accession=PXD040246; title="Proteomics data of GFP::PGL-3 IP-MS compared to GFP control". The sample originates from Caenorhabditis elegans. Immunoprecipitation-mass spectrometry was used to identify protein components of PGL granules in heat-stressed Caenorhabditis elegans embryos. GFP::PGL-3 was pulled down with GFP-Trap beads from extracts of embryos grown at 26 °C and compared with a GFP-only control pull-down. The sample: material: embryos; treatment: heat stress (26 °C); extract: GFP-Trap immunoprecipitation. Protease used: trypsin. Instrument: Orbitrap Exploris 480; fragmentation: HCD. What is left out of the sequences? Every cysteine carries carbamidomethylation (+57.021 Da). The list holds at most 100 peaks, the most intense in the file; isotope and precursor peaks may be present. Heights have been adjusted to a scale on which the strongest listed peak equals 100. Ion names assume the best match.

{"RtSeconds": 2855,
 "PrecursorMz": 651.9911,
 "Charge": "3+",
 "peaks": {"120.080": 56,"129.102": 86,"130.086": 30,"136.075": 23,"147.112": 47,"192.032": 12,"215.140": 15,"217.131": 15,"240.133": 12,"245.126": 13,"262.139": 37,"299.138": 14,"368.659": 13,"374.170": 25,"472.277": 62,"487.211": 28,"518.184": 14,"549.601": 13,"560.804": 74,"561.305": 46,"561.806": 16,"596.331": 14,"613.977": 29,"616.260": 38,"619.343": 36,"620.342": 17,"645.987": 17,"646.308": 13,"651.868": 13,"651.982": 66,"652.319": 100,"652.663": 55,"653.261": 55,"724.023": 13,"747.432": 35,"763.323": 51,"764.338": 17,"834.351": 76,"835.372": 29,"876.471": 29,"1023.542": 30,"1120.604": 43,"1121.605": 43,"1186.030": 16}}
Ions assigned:
120.080 F immonium
129.102 y1-18
130.086 y1-17
147.112 y1
217.131 internal PF-28
245.126 internal PF
262.139 y2
374.170 internal PFE
472.277 y4
487.211 b5
560.804 y9^2+
561.305 y9^2+ isotope
561.806 y9^2+ 2nd isotope
596.331 y10^2+
616.260 b6
619.343 y5
620.342 y5 isotope
645.987 p-18^3+
646.308 p-17^3+
747.432 y6
763.323 b7
834.351 b8
876.471 y7
1023.542 y8
1120.604 y9
1121.605 y9 isotope
Peptide: N[Deamidated]GDKAEFAPFEKFPLDK
Probability correct: 95%
Formula: C91H132N20O28
Calculated mass: 1952.9520 Da
Matched intensity: 66%